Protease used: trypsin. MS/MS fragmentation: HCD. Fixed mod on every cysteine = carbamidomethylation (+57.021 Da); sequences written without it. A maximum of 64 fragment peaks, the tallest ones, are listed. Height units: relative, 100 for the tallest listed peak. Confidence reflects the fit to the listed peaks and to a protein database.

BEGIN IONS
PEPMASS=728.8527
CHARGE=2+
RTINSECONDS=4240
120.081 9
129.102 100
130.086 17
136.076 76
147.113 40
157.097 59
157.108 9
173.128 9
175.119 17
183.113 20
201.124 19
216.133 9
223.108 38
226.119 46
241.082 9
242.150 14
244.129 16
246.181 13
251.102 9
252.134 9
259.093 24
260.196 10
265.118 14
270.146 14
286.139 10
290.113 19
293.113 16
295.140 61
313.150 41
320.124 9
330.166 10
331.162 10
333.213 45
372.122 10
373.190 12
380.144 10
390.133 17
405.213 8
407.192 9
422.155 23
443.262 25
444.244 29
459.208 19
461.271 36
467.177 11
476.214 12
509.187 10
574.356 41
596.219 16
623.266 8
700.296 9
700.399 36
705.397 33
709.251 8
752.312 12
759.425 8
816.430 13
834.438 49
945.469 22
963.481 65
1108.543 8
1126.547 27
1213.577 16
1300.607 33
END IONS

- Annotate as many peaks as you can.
  147.113 is y(1)+ +K, 246.181 is y(2)+ +V, 333.213 is y(3)+ +S, 461.271 is y(4)+ +Q, 574.356 is y(5)+ +L, 705.397 is y(6)+ +M, 834.438 is y(7)+ +E, 963.481 is y(8)+ +E, 1126.547 is y(9)+ +Y, 1213.577 is y(10)+ +S, 1300.607 is y(11)+ +S, 157.097 is b(1)+ +(+43.01)-L, 244.129 is b(2)+ +S, 331.162 is b(3)+ +S, 623.266 is b(5)+ +YE, 752.312 is b(6)+ +E, 130.086 is y(1)-NH3+, 443.262 is y(4)-H2O+, 444.244 is y(4)-NH3+, 816.430 is y(7)-H2O+, 945.469 is y(8)-H2O+, 1108.543 is y(9)-H2O+, 226.119 is b(2)-H2O+, 313.150 is b(3)-H2O+, 476.214 is b(4)-H2O+, 129.102 is a(1)+, 216.133 is a(2)+, 223.108 is int SY-CO, 241.082 is int EE-H2O, 242.150 is int LQ, 251.102 is int SY, 259.093 is int EE, 265.118 is int YE-CO, 293.113 is int YE, 372.122 is int EEM-H2O, 373.190 is int MLQ, 380.144 is int SYE, 390.133 is int EEM, 422.155 is int YEE, 467.177 is int SSYE, 509.187 is int SYEE, 136.076 is Imm-Y

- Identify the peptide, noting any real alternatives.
  (+43.01)-LSSYEEMLQSVK
Certainty: very high, 99%
Not ruled out: nothing close

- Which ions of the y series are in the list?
  y1, y2, y3, y4, y5, y6, y7, y8, y9, y10 and y11.

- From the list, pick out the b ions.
  b1, b2, b3, b5 and b6.